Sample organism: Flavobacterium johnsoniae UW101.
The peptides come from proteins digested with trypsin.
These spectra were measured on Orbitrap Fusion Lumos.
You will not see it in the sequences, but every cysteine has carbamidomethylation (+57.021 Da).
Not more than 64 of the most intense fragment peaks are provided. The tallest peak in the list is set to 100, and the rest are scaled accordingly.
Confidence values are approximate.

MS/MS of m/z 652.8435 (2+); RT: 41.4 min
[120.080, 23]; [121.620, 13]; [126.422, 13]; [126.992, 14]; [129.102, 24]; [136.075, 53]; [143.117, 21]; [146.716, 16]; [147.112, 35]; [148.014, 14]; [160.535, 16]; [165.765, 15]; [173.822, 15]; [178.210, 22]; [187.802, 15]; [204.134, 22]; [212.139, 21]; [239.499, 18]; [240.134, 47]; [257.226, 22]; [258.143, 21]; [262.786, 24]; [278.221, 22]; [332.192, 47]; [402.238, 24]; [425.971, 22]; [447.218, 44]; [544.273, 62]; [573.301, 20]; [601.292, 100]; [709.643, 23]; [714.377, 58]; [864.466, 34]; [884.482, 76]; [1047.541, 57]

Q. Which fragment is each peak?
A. 147.112 y1 +K; 204.134 y2 +G; 332.192 y4 +GA; 447.218 y5 +N(+0.98); 544.273 y6 +P; 601.292 y7 +G; 714.377 y8 +L; 884.482 y10 +GL; 1047.541 y11 +Y; 258.143 b3 +GSI; 129.102 y1-H2O; 240.134 b3-H2O; 573.301 b6-H2O; 136.075 immonium Y

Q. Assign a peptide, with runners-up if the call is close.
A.
1) GSIYGLLGPN(+0.98)GAGK - 98%